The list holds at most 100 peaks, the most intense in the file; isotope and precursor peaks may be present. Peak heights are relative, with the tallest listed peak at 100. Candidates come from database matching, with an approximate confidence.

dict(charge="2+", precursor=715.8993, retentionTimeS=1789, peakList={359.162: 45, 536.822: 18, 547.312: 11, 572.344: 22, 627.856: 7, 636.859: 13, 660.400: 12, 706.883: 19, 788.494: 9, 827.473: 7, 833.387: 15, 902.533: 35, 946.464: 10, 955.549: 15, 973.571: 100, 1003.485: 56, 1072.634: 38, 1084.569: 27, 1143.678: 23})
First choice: GTEAVANKLAELSK
How sure: 99%
Molecular formula: C61H107N17O22
Mass error: +4.5 ppm
Explained intensity: 82%
Bond coverage: 9 of 13
Measured neutral mass: 1429.784 Da
Identified fragments: y9 973.571, b4 359.162, y10 1072.634, y8 902.533, b11 1084.569, y11 1143.678, y11++ 572.344, p-H2O++ 706.883, y10++ 536.822, y9-H2O 955.549, y12++ 636.859, y6 660.400, y5 547.312, y7 788.494, y12-H2O++ 627.856

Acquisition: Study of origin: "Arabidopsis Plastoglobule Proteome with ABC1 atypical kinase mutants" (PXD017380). Sample source (organism): Arabidopsis thaliana. Recorded for this sample: strain: Col-0; time: 2.5 weeks growth; medium: soil, 16 hour photoperiod. Proteins were subjected to digestion with trypsin. Instrument used: Q Exactive.